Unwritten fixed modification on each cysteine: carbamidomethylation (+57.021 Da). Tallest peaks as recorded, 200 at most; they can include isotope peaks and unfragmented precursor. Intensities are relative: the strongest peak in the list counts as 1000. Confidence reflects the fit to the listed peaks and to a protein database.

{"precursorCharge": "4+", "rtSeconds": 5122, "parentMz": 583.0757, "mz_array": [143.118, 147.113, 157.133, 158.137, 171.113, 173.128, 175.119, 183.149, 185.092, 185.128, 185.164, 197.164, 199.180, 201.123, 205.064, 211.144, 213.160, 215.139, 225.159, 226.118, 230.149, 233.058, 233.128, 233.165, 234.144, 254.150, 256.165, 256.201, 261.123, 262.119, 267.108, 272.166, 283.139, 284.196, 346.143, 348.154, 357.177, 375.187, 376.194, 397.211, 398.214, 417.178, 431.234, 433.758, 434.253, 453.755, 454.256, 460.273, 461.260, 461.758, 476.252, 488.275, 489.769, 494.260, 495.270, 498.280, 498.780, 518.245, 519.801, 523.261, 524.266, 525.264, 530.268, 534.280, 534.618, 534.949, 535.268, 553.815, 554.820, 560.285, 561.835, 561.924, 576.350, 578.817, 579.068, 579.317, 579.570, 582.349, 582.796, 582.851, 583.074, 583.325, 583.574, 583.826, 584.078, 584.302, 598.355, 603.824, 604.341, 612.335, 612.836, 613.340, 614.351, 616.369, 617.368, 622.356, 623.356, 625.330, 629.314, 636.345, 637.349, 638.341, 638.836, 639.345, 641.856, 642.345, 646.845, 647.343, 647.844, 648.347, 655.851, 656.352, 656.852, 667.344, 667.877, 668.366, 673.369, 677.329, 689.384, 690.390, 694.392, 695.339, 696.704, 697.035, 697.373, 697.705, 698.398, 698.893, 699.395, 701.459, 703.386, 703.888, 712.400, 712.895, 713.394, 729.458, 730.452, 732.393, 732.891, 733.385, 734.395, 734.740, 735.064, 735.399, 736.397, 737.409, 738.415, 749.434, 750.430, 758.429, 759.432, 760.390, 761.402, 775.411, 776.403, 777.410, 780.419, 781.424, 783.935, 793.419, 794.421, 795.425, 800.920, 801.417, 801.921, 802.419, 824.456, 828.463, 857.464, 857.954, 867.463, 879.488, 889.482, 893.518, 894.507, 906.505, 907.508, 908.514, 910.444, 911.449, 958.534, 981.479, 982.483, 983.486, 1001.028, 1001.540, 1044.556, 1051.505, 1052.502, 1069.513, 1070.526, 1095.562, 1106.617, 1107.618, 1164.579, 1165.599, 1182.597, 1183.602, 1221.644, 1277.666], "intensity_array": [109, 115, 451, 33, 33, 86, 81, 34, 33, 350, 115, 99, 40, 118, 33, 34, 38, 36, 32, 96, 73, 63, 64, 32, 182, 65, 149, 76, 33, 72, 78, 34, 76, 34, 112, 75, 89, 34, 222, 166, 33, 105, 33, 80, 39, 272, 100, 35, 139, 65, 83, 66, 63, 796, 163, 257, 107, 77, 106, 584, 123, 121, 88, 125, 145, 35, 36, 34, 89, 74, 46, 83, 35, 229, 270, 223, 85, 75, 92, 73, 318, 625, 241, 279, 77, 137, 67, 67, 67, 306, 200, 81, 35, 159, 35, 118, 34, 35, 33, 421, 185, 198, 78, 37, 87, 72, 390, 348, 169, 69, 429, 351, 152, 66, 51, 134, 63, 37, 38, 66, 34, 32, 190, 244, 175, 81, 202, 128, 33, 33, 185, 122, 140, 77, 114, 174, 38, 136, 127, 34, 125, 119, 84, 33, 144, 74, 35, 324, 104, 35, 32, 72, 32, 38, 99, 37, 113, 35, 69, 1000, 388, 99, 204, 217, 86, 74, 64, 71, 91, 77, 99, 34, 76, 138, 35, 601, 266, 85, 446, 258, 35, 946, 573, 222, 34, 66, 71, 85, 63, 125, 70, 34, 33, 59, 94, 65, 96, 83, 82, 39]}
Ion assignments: 147.113 y1 +K; 234.144 y2 +S; 397.211 y3 +Y; 494.260 y4 +P; 622.356 y5 +K; 736.397 y6 +N; 793.419 y7 +G; 906.505 y8 +L; 453.755 y8²⁺; 1106.617 y10 +SI; 553.815 y10²⁺; 1221.644 y11 +D; 732.393 y13²⁺ +EI; 800.920 y14²⁺ +H; 534.280 y14³⁺; 857.464 y15²⁺ +I; 1001.028 y18²⁺ +SSI; 1044.556 y19²⁺ +S; 696.704 y19³⁺; 734.395 y20³⁺ +L; 616.369 b6; 433.758 b8²⁺ +IH; 498.280 b9²⁺ +E; 554.820 b10²⁺ +I; 612.335 b11²⁺ +D; 655.851 b12²⁺ +S; 712.400 b13²⁺ +I; 476.252 y4-H2O; 604.341 y5-H2O; 775.411 y7-H2O; 889.482 y8-NH3; 225.159 b2-NH3; 598.355 b6-H2O; 489.769 b9-NH3²⁺; 603.824 b11-NH3²⁺; 646.845 b12-H2O²⁺; 703.386 b13-H2O²⁺; 958.534 b18-NH3²⁺; 578.817 precursor-NH3⁴⁺; 583.074 precursor⁴⁺; 143.118 internal-LG-CO; 171.113 internal-LG; 173.128 internal-LS-CO; 201.123 internal-LS; 233.128 internal-PY-CO; 261.123 internal-PY; 267.108 internal-HE; 284.196 internal-ILG; 348.154 internal-PYS; 375.187 internal-LSSS; 398.214 y3 iso1; 454.256 y8²⁺ iso1; 498.780 b9²⁺ iso1; 534.618 y14³⁺ iso1; 534.949 y14³⁺ iso2; 579.068 precursor-NH3⁴⁺ iso1; 579.317 precursor-NH3⁴⁺ iso2; 579.570 precursor-NH3⁴⁺ iso3; 583.325 precursor⁴⁺ iso1; 583.574 precursor⁴⁺ iso2; 583.826 precursor⁴⁺ iso3; 612.836 b11²⁺ iso1; 613.340 b11²⁺ iso2; 617.368 b6 iso1; 623.356 y5 iso1; 647.343 b12-H2O²⁺ iso1; 647.844 b12-H2O²⁺ iso2; 648.347 b12-H2O²⁺ iso3; 656.352 b12²⁺ iso1; 656.852 b12²⁺ iso2; 697.035 y19³⁺ iso1; 697.373 y19³⁺ iso2; 697.705 y19³⁺ iso3; 703.888 b13-H2O²⁺ iso1; 712.895 b13²⁺ iso1; 713.394 b13²⁺ iso2; 732.891 y13²⁺ iso1; 794.421 y7 iso1; 795.425 y7 iso2; 801.417 y14²⁺ iso1; 801.921 y14²⁺ iso2; 802.419 y14²⁺ iso3; 907.508 y8 iso1; 908.514 y8 iso2
Proposed sequence: KLSSSIIHEIDSILGNKPYSK (0.99)
PTMs: none | Molecular formula: C104H173N27O33 | Calculated mass: 2328.2689 Da | Matched intensity: 53% | Protein: Voltage-gated potassium channel subunit beta-2 (KCNAB2, Q13303) | Residues: 342-362 | Species: Homo sapiens

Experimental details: The sample was obtained from Homo sapiens. Sample conditions: strain: NB4; material: cells; medium: RPMI-1640; method: label-free nanoLC-MS/MS, Q Exactive, Top10 HCD. Precursor fragmentation: HCD.